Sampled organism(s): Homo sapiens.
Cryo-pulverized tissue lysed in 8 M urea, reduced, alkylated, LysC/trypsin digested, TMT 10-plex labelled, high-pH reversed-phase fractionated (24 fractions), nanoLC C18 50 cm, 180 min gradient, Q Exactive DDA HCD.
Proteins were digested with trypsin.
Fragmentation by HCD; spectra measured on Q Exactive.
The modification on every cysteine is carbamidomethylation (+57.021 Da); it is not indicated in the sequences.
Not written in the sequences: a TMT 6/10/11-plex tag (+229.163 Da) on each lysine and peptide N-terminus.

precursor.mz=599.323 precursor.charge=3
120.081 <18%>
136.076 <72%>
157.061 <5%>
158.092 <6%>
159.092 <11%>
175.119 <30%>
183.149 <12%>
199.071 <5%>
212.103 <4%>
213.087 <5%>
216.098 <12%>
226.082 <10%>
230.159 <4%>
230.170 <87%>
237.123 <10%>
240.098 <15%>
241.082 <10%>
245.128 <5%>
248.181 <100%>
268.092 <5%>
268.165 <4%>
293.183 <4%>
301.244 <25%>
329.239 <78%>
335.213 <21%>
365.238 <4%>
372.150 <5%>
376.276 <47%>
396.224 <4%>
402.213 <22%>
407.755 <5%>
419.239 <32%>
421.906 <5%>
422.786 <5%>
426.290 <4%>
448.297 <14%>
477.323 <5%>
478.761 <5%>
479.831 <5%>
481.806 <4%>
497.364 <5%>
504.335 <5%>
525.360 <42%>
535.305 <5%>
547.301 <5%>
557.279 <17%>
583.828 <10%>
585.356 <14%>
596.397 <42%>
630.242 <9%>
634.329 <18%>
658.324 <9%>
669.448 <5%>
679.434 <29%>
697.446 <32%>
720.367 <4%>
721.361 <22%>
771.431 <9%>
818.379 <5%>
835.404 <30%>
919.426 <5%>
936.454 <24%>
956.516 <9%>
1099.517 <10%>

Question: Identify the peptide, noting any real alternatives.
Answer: VPVATYTNSSQPFR [99%]

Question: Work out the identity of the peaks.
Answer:
tag ion 230.170
b1 329.239
imm Y 136.076
b4 596.397
b3 525.360
y3 419.239
b5 697.446
y7 835.404
y1 175.119
b5-H2O 679.434
a1 301.244
y8 936.454
y3-NH3 402.213
y6 721.361
y5 634.329
imm F 120.081
int(TN) 216.098
y9 1099.517
y1-NH3 158.092
y7-NH3 818.379
a3 497.364
y8-NH3 919.426
y4 547.301
int(PF) 245.128
a5 669.448
int(PVA) 268.165
b2 426.290

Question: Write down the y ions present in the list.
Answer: y1, y3, y4, y5, y6, y7, y8 and y9.

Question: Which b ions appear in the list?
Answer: b1, b2, b3, b4 and b5.

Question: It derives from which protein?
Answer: DNA polymerase delta subunit 2 (POLD2, P49005), residues 27 to 40.

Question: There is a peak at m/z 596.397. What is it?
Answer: The ion b4 gives the peak at m/z 596.397; it corresponds to the first 4 residues (VPVA), charge 1+.